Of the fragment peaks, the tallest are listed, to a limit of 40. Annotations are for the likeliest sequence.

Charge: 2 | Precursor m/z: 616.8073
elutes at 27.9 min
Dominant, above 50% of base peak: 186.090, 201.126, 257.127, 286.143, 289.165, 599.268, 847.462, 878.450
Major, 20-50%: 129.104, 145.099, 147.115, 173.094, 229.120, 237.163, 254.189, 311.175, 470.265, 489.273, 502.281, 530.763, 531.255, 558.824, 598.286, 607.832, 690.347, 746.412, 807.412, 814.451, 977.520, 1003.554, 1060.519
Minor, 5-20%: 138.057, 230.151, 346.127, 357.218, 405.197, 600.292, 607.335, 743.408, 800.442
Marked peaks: no ion series assigned
Proposed sequence: unknown
Precursor neutral mass: 1231.600 Da

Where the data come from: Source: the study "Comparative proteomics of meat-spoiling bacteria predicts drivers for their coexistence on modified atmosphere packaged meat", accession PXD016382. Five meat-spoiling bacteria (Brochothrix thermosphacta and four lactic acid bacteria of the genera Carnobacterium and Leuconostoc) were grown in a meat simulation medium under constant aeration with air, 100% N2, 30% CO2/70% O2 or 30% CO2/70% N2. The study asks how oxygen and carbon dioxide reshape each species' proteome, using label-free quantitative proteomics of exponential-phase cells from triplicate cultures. Sample details: material: bacterial cells; medium: meat simulation medium; time: exponential growth phase. Proteins were proteolysed with trypsin. The spectra come from Q Exactive HF-X, and fragmentation was by HCD.